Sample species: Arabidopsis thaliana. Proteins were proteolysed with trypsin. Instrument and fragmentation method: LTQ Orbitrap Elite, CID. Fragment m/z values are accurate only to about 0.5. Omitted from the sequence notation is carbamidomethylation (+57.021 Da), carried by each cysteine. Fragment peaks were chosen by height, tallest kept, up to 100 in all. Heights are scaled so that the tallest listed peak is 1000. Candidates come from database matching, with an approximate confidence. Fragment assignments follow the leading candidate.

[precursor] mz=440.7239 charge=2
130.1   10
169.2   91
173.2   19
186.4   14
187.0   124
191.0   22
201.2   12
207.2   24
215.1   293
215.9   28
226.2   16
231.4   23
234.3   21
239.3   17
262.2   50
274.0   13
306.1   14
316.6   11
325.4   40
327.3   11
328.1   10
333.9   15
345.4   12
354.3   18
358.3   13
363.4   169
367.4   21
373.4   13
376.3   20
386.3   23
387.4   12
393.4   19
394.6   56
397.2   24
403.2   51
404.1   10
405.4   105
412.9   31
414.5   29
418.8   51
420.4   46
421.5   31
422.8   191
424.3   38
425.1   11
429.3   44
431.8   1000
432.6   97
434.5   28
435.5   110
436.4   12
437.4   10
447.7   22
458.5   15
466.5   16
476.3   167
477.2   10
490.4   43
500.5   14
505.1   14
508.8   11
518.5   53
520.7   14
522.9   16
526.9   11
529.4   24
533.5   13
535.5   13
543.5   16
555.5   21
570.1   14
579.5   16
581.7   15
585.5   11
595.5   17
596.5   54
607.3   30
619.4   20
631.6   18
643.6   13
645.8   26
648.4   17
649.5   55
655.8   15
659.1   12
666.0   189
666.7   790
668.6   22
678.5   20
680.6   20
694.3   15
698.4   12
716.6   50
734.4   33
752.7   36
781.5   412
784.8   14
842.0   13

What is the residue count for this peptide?
Length: 7 residues.

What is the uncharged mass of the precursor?
Computed: 879.433 Da. Method: (m/z − 1.00728) × 2.

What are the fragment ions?
262.2 (y2), 363.4 (y3), 476.3 (y4), 666.7 (y5), 781.5 (y6), 215.1 (b2), 405.4 (b3), 518.5 (b4), 734.4 (b6), 649.5 (y5-NH3), 187.0 (a2), 490.4 (a4), 431.8 (precursor-H2O++), 477.2 (y4 13C)

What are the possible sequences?
- VDW(+3.99)LTDK	90%